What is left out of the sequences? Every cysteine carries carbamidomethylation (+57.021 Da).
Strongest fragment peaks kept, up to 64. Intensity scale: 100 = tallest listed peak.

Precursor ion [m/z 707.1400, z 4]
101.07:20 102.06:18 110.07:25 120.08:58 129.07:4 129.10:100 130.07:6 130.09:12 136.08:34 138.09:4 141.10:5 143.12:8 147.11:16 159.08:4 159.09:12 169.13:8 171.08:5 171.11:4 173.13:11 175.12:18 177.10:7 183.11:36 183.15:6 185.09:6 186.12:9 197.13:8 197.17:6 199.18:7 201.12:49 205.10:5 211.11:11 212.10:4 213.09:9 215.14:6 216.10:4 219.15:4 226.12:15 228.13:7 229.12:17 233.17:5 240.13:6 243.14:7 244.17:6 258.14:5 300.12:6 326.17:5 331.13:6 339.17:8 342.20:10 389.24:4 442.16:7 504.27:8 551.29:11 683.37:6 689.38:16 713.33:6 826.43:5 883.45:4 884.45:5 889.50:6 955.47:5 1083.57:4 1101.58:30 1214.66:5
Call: EVQTNDLKEVVNKLIPDSIGKDIEK via the M+1 peak
ID confidence: probable
Elemental formula: C123H210N32O43
Share of listed intensity explained: 45%
Bond coverage: 7 of 24
Source protein: Small ribosomal subunit protein eS1 (RPS3A, P61247)
Peak assignments:
101.07 immonium Q
102.06 a_1
129.10 y_1-H2O
130.09 y_1-NH3
147.11 y_1
201.12 a_2
211.11 b_2-H2O
229.12 b_2
258.14 y_2-H2O
300.12 internal-PDS
326.17 internal-IPD
331.13 internal-TND
339.17 b_3-H2O
389.24 y_3
551.29 y_10^2+
689.38 y_6
889.50 y_8
1083.57 y_10-H2O
1101.58 y_10
1214.66 y_11

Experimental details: Material from Homo sapiens was analysed. The proteins were cleaved with trypsin. Which fragmentation method? HCD.